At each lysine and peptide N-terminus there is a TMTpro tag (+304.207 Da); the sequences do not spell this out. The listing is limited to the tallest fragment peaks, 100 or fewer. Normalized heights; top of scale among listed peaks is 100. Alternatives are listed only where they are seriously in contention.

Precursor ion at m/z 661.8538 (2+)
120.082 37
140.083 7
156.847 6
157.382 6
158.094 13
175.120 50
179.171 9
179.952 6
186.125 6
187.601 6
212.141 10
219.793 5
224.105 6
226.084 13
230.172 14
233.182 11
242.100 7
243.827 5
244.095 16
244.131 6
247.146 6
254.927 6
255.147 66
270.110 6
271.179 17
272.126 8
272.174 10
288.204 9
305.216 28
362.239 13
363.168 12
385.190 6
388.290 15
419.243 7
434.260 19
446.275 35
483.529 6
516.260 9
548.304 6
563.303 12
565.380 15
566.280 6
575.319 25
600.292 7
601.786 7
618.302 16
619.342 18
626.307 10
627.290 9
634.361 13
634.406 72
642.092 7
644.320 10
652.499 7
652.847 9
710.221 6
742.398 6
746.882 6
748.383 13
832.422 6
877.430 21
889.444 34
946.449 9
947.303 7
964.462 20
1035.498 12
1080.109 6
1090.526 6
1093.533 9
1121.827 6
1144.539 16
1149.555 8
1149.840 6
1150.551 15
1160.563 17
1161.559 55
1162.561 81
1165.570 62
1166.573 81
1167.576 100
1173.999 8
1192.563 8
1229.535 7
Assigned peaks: 175.120 -> y1+ +R, 288.204 -> y2+ +I, 446.275 -> y4+ +SA, 575.319 -> y5+ +E, 832.422 -> y8+ +GAE, 889.444 -> y9+ +G, 434.260 -> b1+ +E, 548.304 -> b3+ +GG, 619.342 -> b4+ +A, 748.383 -> b5+ +E, 877.430 -> b6+ +E, 964.462 -> b7+ +S, 1035.498 -> b8+ +A, 158.094 -> y1-NH3+, 271.179 -> y2-NH3+, 946.449 -> b7-H2O+, 652.847 -> precursor-H2O++, 305.216 -> whole tag
Rank 1: EGGAEESAIR [99%]
Modified residues: only the fixed ones | Monoisotopic mass: 1321.6798 Da | Bond coverage: 9 of 9 | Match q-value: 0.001 | Organism: Mus musculus | Measured neutral mass: 1321.693 Da

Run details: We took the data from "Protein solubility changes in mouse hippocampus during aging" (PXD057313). Source species: Mus musculus. Sample conditions: run type: fraction series; material: hippocampus; fraction: 7. The protease used was trypsin. Instrument: Orbitrap Exploris 480 (fragmentation by HCD).